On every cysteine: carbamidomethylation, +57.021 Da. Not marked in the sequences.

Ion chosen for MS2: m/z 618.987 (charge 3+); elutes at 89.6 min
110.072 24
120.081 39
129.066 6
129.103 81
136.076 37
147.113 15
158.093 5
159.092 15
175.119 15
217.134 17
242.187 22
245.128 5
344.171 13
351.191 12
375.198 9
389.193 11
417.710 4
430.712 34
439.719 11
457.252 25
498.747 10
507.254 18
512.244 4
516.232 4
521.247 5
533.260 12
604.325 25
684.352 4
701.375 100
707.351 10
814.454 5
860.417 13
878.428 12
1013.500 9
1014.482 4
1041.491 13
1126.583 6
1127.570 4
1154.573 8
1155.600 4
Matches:
* (-17.03)-QQHRPFTYLPFGAGPR	very strong
Modifications: cyclisation to pyroglutamate on the N-terminus
Calculated monoisotopic mass: 1853.9325 Da
Source protein: Thromboxane-A synthase (TBXAS1, P24557)
Location: 462-477
Neutral mass: 1853.939 Da
Fragment assignments: 110.072 -> immonium H, 120.081 -> immonium F, 129.066 -> int(GA), 136.076 -> immonium Y, 158.093 -> y(1)-17, 175.119 -> y(1), 217.134 -> int(PF-28), 245.128 -> int(PF), 351.191 -> y(7)(2+), 389.193 -> b(6)(2+), 430.712 -> b(7)-18(2+), 439.719 -> b(7)(2+), 457.252 -> y(5), 512.244 -> b(8)-18(2+), 516.232 -> b(4)-17, 521.247 -> b(8)(2+), 533.260 -> b(4), 604.325 -> y(6), 684.352 -> y(7)-17, 701.375 -> y(7), 814.454 -> y(8), 860.417 -> b(7)-18, 878.428 -> b(7), 1013.500 -> a(8), 1041.491 -> b(8), 1126.583 -> a(9), 1154.573 -> b(9)

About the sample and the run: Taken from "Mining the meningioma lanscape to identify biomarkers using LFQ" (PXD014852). Source organism: Homo sapiens. Experimental condition: material: brain tumor tissue; clinical group: meningioma. Digest: trypsin. Note that the data were acquired on Q Exactive with HCD fragmentation.